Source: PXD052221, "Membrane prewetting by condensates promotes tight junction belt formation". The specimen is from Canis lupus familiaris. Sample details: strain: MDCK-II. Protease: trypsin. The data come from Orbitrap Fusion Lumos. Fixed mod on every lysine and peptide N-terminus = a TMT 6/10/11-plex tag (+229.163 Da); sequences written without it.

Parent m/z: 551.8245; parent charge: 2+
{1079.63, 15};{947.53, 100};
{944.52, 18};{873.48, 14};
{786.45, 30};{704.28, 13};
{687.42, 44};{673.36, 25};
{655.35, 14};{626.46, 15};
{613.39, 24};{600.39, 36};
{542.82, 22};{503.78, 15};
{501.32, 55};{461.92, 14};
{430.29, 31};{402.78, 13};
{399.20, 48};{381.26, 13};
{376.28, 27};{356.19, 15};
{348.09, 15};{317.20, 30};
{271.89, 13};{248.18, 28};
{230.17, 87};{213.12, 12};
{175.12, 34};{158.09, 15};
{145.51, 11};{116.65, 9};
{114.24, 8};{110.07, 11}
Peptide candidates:
#1 SLAVSPSGR	high
Modified residues: only the fixed ones
Calculated mass: 1101.6345 Da
Share of listed intensity explained: 54%
Bonds covered: 6 of 8
Measured neutral mass: 1101.634 Da
Peak annotations:
175.12: y1
673.36: y7
786.45: y8
317.20: b1
430.29: b2
501.32: b3
600.39: b4
687.42: b5
158.09: y1-NH3
399.20: y4-NH3
655.35: y7-H2O
542.82: prec-H2O++
230.17: cleaved tag